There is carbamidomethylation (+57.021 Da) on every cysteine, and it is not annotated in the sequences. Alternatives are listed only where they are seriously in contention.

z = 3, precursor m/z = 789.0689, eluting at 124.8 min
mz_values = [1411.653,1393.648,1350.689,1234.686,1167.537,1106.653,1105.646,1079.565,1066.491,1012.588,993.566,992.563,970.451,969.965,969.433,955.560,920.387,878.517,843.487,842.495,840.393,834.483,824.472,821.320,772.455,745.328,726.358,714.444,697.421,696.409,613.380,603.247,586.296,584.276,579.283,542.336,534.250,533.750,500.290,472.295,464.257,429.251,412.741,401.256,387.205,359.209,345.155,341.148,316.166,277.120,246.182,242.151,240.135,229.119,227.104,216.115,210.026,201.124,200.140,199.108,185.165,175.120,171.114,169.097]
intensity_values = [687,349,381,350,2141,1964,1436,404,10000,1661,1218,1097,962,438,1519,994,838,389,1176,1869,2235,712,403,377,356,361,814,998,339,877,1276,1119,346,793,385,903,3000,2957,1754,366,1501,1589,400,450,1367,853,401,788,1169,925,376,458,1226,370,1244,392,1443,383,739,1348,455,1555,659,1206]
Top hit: APAFILTQLGWTPENFDSMVK [very strong, 99%]
Modifications: none | Monoisotopic mass: 2364.1824 Da | Precursor mass error: +1.0 ppm | Explained intensity: 66% | Bond coverage: 15 of 20 | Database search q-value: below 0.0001 | Neutral mass: 2364.185 Da | Stretches of unproven order: A1-P2, T7-L9, S18-M19, V20-K21
Assignments:
246.182,y2
464.257,y4
579.283,y5
726.358,y6
840.393,y7
969.433,y8
1066.491,y9
533.750,y9^2
1167.537,y10
584.276,y10^2
169.097,b2
240.135,b3
387.205,b4
500.290,b5
613.380,b6
955.560,b9
1012.588,b10
696.409,b7-18
824.472,b8-18
359.209,a4
472.295,a5
171.114,internal-LG
199.108,internal-TP
227.104,internal-PE
242.151,internal-QL
316.166,internal-PAF
341.148,internal-PEN
345.155,internal-GWT
429.251,internal-PAFI
542.336,internal-PAFIL
603.247,internal-PENFD
534.250,y9^2 isotope

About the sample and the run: Proteins were digested with trypsin. Instrument for these spectra: Q Exactive.